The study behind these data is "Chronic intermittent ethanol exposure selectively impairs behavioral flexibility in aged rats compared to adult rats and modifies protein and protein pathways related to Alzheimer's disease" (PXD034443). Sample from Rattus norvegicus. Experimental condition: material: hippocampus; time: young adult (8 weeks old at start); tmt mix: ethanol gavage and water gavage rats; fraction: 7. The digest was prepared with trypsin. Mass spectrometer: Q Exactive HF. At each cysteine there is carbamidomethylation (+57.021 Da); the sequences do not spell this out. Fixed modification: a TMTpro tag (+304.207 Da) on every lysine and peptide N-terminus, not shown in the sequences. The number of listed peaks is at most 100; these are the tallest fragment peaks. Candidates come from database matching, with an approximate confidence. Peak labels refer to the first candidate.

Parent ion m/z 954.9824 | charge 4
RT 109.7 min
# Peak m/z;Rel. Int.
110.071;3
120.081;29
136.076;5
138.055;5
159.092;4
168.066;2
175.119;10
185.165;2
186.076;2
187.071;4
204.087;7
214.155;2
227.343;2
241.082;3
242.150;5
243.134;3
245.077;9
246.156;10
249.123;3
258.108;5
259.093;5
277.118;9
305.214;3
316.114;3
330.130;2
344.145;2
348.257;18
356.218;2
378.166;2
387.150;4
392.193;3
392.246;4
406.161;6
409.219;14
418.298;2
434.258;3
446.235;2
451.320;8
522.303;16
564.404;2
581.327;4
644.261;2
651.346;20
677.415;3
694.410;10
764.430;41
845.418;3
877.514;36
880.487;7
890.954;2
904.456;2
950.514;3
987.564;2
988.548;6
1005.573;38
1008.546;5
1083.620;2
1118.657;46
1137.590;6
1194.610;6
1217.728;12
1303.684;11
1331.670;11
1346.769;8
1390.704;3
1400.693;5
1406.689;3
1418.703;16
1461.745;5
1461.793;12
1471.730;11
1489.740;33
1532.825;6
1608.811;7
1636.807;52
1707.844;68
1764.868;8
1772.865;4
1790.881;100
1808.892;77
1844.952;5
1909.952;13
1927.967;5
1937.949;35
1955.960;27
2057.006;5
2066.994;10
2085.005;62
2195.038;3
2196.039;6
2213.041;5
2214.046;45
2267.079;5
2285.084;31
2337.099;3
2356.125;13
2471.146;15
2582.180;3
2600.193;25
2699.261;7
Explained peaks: 1790.88 is b13-H2O, 1808.89 is b13, 1707.84 is b12, 2085.01 is b15, 1636.81 is b11, 1118.66 is y9, 2214.05 is b16, 764.43 is y6, 1005.57 is y8, 877.51 is y7, 1937.95 is b14-H2O, 1489.74 is b10, 2285.08 is b17, 120.08 is imm F, 1955.96 is b14, 2600.19 is b20, 651.35 is y5, 522.30 is y4, 1418.70 is b9, 2471.15 is b19, 409.22 is y3, 2356.13 is b18, 1461.79 is y12, 1217.73 is y10, 1303.68 is a8, 1471.73 is b10-H2O, 1331.67 is b8, 246.16 is y2, 2066.99 is b15-H2O, 175.12 is y1, 694.41 is b3, 245.08 is internal DE, 277.12 is internal FE, 1346.77 is y11, 880.49 is b4, 1608.81 is a11, 2699.26 is b21, 988.55 is y8-NH3, 1194.61 is b7, 1137.59 is b6, 1532.83 is y13, 406.16 is internal FEE, 2196.04 is b16-H2O, 242.15 is internal LQ, 259.09 is internal EE, 136.08 is imm Y, 2267.08 is b17-H2O, 258.11 is internal QE, 1927.97 is a14, 1008.55 is b5, 1461.75 is a10, 2057.01 is a15, 1400.69 is b9-H2O, 187.07 is internal EG, 581.33 is b2, 159.09 is imm W, 387.15 is internal EAAD, 845.42 is b12-H2O²⁺, 249.12 is internal TF, 1390.70 is a9, 110.07 is imm H, 316.11 is internal ADE, 434.26 is b1, 305.21 is tag ion, 241.08 is internal EE-H2O, 243.13 is internal LE, 392.19 is y3-NH3, 2582.18 is b20-H2O, 987.56 is y8-H2O, 214.16 is internal LQ-CO, 356.22 is internal ILE, 378.17 is internal TFE, 344.15 is internal DEV, 330.13 is internal EEA
Possible peptides:
#1 EFLWQEGHSAFATFEEAADEVLQILELYAR (secure)
Molecular formula: C170[13C]7H259N39[15N]2O53; Calculated mass: 3815.9007 Da; Matched intensity: 91%; Cleavages seen: 29 of 29; Protein's organism: Rattus norvegicus; Neutral mass: 3815.900 Da